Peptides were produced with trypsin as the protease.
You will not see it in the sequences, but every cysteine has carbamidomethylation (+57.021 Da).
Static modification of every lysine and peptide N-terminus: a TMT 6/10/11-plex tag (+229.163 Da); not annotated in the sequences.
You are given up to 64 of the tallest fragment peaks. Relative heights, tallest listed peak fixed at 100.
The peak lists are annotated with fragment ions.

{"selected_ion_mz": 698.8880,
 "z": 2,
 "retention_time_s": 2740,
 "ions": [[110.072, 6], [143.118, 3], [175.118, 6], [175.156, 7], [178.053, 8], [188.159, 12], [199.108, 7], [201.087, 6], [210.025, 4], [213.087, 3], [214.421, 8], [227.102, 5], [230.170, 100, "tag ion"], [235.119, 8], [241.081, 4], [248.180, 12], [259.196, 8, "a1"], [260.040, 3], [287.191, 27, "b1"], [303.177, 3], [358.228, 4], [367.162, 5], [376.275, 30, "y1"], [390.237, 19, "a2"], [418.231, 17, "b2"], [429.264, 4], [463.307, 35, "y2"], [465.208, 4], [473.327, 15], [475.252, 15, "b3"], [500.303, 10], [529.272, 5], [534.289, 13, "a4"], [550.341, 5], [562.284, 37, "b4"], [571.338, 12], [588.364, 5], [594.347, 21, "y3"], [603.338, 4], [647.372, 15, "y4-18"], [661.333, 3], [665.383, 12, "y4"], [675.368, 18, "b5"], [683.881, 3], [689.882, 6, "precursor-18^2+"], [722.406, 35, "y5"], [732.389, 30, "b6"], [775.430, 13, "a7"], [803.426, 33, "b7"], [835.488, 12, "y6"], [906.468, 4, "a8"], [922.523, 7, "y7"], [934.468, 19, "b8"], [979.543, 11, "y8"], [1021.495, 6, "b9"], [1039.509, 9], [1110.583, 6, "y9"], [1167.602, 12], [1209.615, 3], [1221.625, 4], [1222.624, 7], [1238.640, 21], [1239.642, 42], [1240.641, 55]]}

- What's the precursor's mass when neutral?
  Evaluating 2 × (m/z − 1.00728) gives 1395.761 Da.

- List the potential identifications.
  {"GMGSLGAMSK": 0.99}